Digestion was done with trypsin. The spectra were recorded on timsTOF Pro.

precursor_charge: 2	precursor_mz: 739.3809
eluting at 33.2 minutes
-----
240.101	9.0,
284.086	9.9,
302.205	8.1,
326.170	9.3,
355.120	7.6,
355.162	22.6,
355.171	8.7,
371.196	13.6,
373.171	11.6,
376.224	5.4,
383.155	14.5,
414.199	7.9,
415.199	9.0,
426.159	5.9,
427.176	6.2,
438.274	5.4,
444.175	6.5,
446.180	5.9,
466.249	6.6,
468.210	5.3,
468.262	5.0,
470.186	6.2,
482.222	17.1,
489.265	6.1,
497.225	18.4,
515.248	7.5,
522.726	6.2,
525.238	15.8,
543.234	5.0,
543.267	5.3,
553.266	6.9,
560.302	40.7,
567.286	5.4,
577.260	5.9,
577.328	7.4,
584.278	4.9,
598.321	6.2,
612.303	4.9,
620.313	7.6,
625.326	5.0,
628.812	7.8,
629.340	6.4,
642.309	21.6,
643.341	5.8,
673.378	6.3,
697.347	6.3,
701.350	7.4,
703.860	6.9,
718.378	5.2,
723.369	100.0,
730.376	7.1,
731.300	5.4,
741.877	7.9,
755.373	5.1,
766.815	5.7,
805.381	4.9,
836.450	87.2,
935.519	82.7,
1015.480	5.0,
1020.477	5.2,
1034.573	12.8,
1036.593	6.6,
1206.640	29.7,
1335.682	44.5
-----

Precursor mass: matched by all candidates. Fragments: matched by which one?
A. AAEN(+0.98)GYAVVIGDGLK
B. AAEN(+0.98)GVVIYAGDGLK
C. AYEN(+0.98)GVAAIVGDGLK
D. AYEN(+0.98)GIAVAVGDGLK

Option: B; peptide: AAEN(+0.98)GVVIYAGDGLK.

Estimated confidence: 0.98
Identified fragments: VIY internal 376.224; b5-H2O 426.159; b5 444.175; y9^2 468.262; y5 489.265; a6 515.248; b6-H2O 525.238; b6 543.234; y6-NH3 543.267; y6 560.302; b7 642.309; y14^2 703.860; y7 723.369; prec-H2O^2 730.376; y8 836.450; y9 935.519; y10 1034.573; y12 1206.640; y13 1335.682